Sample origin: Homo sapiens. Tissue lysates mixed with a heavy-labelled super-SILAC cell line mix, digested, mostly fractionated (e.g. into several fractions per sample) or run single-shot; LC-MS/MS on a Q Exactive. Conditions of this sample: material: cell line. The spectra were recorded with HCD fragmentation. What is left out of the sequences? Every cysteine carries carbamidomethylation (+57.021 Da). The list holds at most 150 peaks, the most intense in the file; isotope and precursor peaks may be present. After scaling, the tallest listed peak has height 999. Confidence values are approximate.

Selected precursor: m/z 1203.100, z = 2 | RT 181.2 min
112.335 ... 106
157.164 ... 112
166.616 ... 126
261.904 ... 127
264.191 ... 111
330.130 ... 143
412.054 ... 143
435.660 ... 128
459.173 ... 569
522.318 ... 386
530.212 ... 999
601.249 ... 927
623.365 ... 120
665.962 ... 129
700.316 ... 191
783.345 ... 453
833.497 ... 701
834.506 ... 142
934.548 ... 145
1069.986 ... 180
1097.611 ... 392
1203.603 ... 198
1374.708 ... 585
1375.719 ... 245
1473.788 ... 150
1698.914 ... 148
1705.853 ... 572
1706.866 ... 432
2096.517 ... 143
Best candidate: [Acetyl]-ASEEAAVTMVNYYTPITPHLR
Probability correct: 0.99
Mods: acetylation on the N-terminus | Calculated monoisotopic mass: 2404.1733 Da | Source protein: Polypyrimidine tract-binding protein 3 (PTBP3, O95758) | Protein positions: 102-122 | Species: Homo sapiens | Residues whose order the peaks leave open: A1-E3, T8-M9, N11-Y12, P15-I16, P18-R21
Marked peaks: 330.130 b3 | 459.173 b4 | 522.318 y4 | 530.212 b5 | 601.249 b6 | 623.365 y5 | 700.316 b7 | 783.345 b8-H2O | 833.497 y7 | 834.506 y7 M+1 | 934.548 y8 | 1097.611 y9 | 1374.708 y11 | 1375.719 y11 M+1 | 1473.788 y12